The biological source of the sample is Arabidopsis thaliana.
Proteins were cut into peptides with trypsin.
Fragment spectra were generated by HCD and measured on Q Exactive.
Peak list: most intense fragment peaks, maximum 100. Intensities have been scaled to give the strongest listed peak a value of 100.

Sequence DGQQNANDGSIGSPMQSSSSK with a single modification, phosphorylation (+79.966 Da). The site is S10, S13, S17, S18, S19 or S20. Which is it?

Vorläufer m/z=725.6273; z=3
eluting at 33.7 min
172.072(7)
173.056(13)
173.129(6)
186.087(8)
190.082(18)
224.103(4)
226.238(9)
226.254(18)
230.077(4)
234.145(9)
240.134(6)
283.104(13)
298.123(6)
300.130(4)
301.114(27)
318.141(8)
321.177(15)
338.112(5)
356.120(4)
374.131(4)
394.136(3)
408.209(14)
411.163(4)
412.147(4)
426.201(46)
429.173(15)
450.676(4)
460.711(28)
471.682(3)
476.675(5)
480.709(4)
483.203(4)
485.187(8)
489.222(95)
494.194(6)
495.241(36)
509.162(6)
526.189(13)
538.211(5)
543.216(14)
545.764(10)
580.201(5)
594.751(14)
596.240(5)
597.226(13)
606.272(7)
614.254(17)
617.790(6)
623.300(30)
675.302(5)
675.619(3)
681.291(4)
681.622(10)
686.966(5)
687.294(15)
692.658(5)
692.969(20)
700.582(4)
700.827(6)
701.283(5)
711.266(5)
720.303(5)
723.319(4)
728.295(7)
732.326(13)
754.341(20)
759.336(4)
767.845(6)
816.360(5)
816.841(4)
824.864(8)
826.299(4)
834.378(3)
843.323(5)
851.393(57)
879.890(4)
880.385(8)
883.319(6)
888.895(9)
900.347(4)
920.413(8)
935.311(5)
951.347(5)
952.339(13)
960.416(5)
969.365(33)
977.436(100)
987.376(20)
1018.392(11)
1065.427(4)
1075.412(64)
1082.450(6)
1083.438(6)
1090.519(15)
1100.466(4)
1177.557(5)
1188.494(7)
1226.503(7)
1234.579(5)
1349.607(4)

Ion evidence (y11²⁺ at 594.751, b10 at 987.376 and y10 at 1075.412) fits S13, not S10. The site that agrees with y8²⁺ at 426.201, y5 at 495.241 and y8 at 851.393 is S13 and not S17. Putting the modification on S13 matches y8²⁺ at 426.201, y5 at 495.241 and y8 at 851.393; putting it on S18 does not. The modification is on S13: DGQQNANDGSIGS[Phospho]PMQSSSSK.

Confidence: confident
Fragment assignments:
- 173.06: b2
- 186.09: int GQ
- 230.08: int ND
- 234.15: y2
- 283.10: b3-H2O
- 300.13: int NAN
- 301.11: b3
- 321.18: y3
- 338.11: int IGS[Phospho]
- 374.13: int NDGS
- 408.21: y4
- 411.16: b4-H2O
- 412.15: b4-NH3
- 426.20: y8²⁺
- 429.17: b4
- 460.71: y9-H3PO4²⁺
- 489.22: y10-H3PO4²⁺
- 495.24: y5
- 526.19: b5-NH3
- 538.21: y10²⁺
- 543.22: b5
- 545.76: y11-H3PO4²⁺
- 594.75: y11²⁺
- 596.24: b6-H2O
- 597.23: b6-NH3
- 606.27: y6-NH3
- 614.25: b6
- 617.79: y13-H3PO4²⁺
- 623.30: y6
- 675.30: y14-H3PO4²⁺
- 692.97: precursor-H3PO4³⁺
- 711.27: b7-NH3
- 728.30: b7
- 732.33: y15-H3PO4²⁺
- 754.34: y7
- 767.85: y16-H3PO4²⁺
- 824.86: y17-H3PO4²⁺
- 826.30: b8-NH3
- 843.32: b8
- 851.39: y8
- 883.32: b9-NH3
- 888.90: y18-H3PO4²⁺
- 900.35: b9
- 920.41: y9-H3PO4
- 969.37: b10-H2O
- 977.44: y10-H3PO4
- 987.38: b10
- 1018.39: y9
- 1075.41: y10
- 1082.45: b11-H2O
- 1083.44: b11-NH3
- 1090.52: y11-H3PO4
- 1100.47: b11
- 1177.56: y12-H3PO4
- 1188.49: y11
- 1226.50: b13-H3PO4
- 1234.58: y13-H3PO4
- 1349.61: y14-H3PO4